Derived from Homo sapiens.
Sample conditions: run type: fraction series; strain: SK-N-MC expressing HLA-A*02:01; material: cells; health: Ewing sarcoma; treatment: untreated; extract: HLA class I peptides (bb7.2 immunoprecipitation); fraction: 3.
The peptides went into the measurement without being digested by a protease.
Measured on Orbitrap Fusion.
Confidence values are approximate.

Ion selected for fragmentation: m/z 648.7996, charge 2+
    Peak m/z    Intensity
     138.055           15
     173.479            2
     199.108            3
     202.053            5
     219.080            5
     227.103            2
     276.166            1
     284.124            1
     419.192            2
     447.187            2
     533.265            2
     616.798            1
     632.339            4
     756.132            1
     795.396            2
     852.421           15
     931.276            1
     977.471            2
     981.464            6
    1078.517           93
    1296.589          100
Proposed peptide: AM[Oxidation]PEGYVQERT
ID confidence: 99%
Calculated monoisotopic mass: 1295.5816 Da | Mass error: +2.3 ppm | Intensity explained: 89% | Backbone bonds with an ion: 7 of 10 | Organism: Aequorea victoria | Neutral mass: 1295.585 Da | Order taken from the database: A1-M2, Q8-E9, R10-T11
Peaks accounted for:
ion	m/z
internal PE-CO	199.108
b(2)+	219.080
internal PE	227.103
y(2)+	276.166
internal PEG	284.124
internal PEGY	447.187
y(4)+	533.265
p-CH4SO++	616.798
y(5)+	632.339
y(6)+	795.396
y(7)+	852.421
y(8)+	981.464
y(9)+	1078.517
p+	1296.589